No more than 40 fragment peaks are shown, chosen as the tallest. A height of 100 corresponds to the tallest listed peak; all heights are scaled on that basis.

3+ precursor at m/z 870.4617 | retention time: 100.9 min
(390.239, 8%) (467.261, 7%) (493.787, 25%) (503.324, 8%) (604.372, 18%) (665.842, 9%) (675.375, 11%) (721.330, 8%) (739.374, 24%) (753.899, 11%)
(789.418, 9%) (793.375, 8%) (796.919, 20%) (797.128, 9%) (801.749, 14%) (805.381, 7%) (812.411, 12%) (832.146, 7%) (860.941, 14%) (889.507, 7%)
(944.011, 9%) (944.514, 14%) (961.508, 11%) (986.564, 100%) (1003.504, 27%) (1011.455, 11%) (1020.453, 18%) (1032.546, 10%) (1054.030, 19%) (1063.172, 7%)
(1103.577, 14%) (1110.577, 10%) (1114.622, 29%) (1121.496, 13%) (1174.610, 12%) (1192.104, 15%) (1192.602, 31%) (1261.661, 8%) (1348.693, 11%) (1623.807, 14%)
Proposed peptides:
#1 LLYITPEMAASASFQPTLNSLVSR 99%
Modified residues: none
Elemental formula: C117H189N29O36S
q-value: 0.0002
Protein: ATP-dependent DNA helicase Q5 (Recql5, Q8VID5)
Location: 125-148
Species: Mus musculus
Observed mass: 2608.363 Da
Order not shown by the fragments: P6-M8, S11-A12, T17-L18, N19-R24
Assigned peaks:
390.239  b3
493.787  y9^2
503.324  b4
604.372  b5
675.375  y6
753.899  y14^2
789.418  y15^2
889.507  y8
961.508  b8
986.564  y9
1003.504  y19^2
1032.546  b9
1054.030  y20^2
1103.577  b10
1110.577  y21^2
1114.622  y10
1192.104  y22^2
1192.602  y22^2 M+1
1261.661  b12
1348.693  b13
1623.807  b15

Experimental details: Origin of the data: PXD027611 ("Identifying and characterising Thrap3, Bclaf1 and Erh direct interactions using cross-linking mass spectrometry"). Taxon: Mus musculus. Nuclear extract anti-ARID1A IP on Protein G Dynabeads, on-bead DSSO cross-linking, Tris quench, LysC/trypsin digestion, high-pH reversed-phase fractionation (8 fractions), nanoLC C18 Orbitrap Lumos, CID-MS2/MS3 targeted on DSSO mass difference. Experimental condition: strain: mouse embryonic stem cells; material: nuclear extract; treatment: DSSO cross-linking; extract: anti-ARID1A immunoprecipitation, high-pH reversed-phase fractionated. The digest was prepared with trypsin. Which instrument and fragmentation? Orbitrap Fusion Lumos and CID.